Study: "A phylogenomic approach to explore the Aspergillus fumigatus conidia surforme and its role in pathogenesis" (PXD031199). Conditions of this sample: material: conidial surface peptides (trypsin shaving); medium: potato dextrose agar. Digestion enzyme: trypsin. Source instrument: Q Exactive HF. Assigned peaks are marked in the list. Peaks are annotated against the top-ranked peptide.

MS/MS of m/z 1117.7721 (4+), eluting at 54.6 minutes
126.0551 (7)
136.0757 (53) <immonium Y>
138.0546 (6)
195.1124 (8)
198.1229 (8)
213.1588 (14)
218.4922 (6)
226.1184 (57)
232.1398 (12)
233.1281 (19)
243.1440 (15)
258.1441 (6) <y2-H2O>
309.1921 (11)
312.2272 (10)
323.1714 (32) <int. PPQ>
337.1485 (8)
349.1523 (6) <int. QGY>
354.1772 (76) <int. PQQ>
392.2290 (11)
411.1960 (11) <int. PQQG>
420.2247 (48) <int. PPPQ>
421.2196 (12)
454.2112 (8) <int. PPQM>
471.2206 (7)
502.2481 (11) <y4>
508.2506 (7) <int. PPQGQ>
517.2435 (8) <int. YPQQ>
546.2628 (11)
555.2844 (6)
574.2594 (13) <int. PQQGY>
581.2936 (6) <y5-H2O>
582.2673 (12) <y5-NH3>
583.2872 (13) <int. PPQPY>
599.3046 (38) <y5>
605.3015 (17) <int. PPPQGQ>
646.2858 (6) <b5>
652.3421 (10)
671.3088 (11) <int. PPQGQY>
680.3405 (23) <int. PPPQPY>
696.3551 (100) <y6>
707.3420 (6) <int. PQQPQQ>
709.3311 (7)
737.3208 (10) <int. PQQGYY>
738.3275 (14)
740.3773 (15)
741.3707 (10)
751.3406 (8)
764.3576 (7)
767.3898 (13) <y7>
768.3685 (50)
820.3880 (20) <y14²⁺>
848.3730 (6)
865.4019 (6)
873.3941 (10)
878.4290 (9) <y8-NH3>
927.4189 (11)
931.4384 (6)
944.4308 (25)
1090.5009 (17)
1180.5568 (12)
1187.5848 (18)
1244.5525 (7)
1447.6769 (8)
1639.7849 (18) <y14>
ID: (+42.01)-SYPQQPQQGYYPPPQGQYPPPQPYPPQMQYQAPPPEEK, probability 60%; none of these, probability 40%
Observed mass: 4467.059 Da